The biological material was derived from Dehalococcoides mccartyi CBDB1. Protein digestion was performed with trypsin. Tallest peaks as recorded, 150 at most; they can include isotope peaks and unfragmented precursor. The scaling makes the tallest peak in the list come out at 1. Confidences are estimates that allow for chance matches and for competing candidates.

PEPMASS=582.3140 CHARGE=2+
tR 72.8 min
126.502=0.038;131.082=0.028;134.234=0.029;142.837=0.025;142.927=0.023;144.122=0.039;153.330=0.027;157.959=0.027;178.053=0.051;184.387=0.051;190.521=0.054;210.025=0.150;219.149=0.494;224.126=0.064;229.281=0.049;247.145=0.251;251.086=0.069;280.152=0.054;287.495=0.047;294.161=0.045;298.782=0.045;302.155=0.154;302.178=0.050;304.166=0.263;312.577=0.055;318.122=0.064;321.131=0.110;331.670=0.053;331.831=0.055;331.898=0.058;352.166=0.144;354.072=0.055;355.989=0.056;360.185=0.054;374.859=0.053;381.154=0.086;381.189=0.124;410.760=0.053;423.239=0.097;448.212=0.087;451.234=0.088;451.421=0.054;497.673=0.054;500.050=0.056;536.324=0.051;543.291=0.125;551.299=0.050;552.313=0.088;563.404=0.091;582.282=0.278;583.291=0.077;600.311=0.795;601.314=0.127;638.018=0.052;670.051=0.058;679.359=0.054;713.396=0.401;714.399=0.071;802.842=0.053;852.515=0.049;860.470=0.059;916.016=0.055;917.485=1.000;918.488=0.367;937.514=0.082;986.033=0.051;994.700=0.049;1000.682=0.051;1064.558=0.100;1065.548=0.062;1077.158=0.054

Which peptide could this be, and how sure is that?
VFGFLGPNGAGK
How sure: high

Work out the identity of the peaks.
219.149 is a2 | 247.145 is b2 | 304.166 is b3 | 352.166 is internal FGF | 423.239 is a4 | 451.234 is b4 | 543.291 is y6 | 600.311 is y7 | 601.314 is y7 isotope | 713.396 is y8 | 714.399 is y8 isotope | 860.470 is y9 | 917.485 is y10 | 918.488 is y10 isotope | 1064.558 is y11